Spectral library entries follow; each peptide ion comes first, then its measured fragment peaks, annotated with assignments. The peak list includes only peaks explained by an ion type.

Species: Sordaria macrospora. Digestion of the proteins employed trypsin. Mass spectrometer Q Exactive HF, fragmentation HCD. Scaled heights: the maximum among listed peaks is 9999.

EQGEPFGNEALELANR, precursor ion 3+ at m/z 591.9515
157.134=865 int(AL-CO)
172.071=531 int(GN)
175.120=3698 y1
185.129=467 int(AL)
187.072=3388 int(GE)
215.139=1889 int(LE-CO)
217.135=3361 int(PF-CO)
240.098=3352 b2-H2O
243.134=847 int(LE)
244.093=635 int(NE)
245.129=783 int(PF)
258.108=525 b2
272.134=1712 y2-NH3
284.125=589 int(GEP)
289.162=1766 y2
297.120=2829 b3-H2O
301.117=396 int(GNE)
302.150=635 int(PFG)
319.140=411 int(FGN)
343.171=599 y3-NH3
360.198=4943 y3
416.193=2071 int(PFGN)
426.162=1618 b4-H2O
444.172=818 b4
456.262=517 y4-NH3
473.284=7514 y4
545.236=3628 int(PFGNE)
602.327=9999 y5
616.276=584 int(PFGNEA)
688.298=432 b6
715.410=8051 y6
786.449=4172 y7
915.491=560 y8
1059.439=401 b10
1086.556=762 y10
P(correct): 99%